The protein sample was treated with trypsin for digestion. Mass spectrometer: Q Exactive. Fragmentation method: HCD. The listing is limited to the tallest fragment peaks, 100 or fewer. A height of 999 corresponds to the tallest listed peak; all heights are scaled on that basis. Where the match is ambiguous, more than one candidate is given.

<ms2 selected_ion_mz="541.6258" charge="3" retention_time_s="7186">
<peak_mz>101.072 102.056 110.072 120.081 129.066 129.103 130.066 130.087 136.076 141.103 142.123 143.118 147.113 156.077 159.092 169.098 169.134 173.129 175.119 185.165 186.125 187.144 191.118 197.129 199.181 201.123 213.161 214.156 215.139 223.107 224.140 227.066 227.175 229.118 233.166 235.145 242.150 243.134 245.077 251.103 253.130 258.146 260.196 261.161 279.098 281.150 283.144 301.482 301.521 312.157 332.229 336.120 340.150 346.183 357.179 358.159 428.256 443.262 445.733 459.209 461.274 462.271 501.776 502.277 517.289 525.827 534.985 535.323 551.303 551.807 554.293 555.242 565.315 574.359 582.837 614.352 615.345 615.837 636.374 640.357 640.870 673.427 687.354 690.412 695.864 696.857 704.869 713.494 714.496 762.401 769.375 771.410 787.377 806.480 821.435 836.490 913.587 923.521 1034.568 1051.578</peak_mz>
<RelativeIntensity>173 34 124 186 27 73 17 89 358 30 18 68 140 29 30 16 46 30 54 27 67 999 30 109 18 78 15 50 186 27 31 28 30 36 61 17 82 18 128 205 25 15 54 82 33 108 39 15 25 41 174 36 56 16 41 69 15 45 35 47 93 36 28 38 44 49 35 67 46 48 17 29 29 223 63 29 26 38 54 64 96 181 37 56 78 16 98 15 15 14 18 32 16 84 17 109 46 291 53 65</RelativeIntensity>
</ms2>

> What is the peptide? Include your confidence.
1) TLEDLQSYVLEK[+57.0215]K, probable, 90%

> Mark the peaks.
{"y1": 147.113, "y2": 332.229, "y3": 461.274, "y4": 574.359, "y5": 673.427, "y6": 836.490, "y7": 923.521, "y8": 1051.578, "y9²⁺": 582.837, "y10²⁺": 640.357, "y11²⁺": 704.869, "b2": 215.139, "b4": 459.209, "b7": 787.377, "y1-H2O": 129.103, "y1-NH3": 130.087, "y3-H2O": 443.262, "y8-H2O²⁺": 517.289, "y11-H2O²⁺": 695.864, "b2-H2O": 197.129, "b7-H2O": 769.375, "a2": 187.144, "internal VL-CO": 185.165, "internal DL-CO": 201.123, "internal VL": 213.161, "internal LQ-CO": 214.156, "internal SY-CO": 223.107, "internal ED-H2O": 227.066, "internal DL": 229.118, "internal LQ": 242.150, "internal LE": 243.134, "internal ED": 245.077, "internal SY": 251.103, "internal LED-H2O": 340.150, "internal DLQ": 357.179, "internal LED": 358.159, "immonium Q": 101.072, "immonium E": 102.056, "immonium Y": 136.076}

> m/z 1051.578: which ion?
The ion observed at m/z 1051.578 is y8. It represents the last 8 residues (QSYVLEKK), charge 1+.